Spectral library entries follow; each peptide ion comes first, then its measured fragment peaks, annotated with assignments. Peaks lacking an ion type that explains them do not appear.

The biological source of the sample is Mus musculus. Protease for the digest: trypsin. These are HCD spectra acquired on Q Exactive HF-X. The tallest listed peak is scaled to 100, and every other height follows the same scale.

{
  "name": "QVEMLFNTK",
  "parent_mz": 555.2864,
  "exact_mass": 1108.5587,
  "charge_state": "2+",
  "m_z": [84.045, 84.081, 86.097, 87.056, 101.071, 102.055, 104.053, 120.081, 129.102, 130.086, 147.113, 200.139, 201.122, 210.123, 211.107, 216.098, 228.134, 229.118, 230.150, 233.164, 248.160, 261.091, 261.159, 339.165, 340.151, 345.177, 362.202, 470.208, 471.194, 509.272, 546.279, 583.291, 622.356, 730.359, 753.391, 864.423, 882.426],
  "rel_int": [11, 19, 100, 4, 11, 13, 10, 43, 28, 10, 18, 34, 6, 16, 14, 8, 5, 9, 5, 34, 17, 5, 13, 10, 20, 6, 20, 9, 4, 34, 30, 10, 23, 6, 13, 7, 14],
  "assignment": ["immonium E-H2O", "immonium K-NH3", "immonium L/I", "immonium N", "a1", "immonium E", "immonium M", "immonium F", "y1-H2O", "y1-NH3", "y1", "a2", "internal-VE-CO", "b2-H2O", "b2-NH3", "internal-NT", "b2", "internal-VE", "y2-H2O", "internal-LF-CO", "y2", "internal-EM", "internal-LF", "b3-H2O", "b3-NH3", "y3-NH3", "y3", "b4-H2O", "b4-NH3", "y4", "p-H2O(2+)", "b5-H2O", "y5", "b6-H2O", "y6", "y7-H2O", "y7"]
}
How sure: firm

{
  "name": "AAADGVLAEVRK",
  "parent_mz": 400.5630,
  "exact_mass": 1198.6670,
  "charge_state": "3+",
  "m_z": [84.045, 84.081, 86.097, 101.108, 102.055, 115.087, 129.102, 130.087, 143.082, 147.113, 244.092, 272.125, 301.685, 343.161, 358.227, 402.283, 436.271, 456.255, 493.784, 529.305, 531.321, 602.361, 715.447],
  "rel_int": [25, 60, 100, 6, 14, 64, 86, 29, 45, 44, 26, 15, 7, 9, 11, 18, 11, 7, 12, 14, 17, 48, 64],
  "assignment": ["immonium E-H2O", "immonium K-NH3", "immonium L/I", "immonium K", "immonium E", "a2", "y1-H2O", "y1-NH3", "b2", "y1", "internal-ADG", "internal-DGV", "y5(2+)", "internal-ADGV", "y6(2+)", "y3", "y8(2+)", "internal-AEVR", "y9(2+)", "y10(2+)", "y4", "y5", "y6"]
}
How sure: firm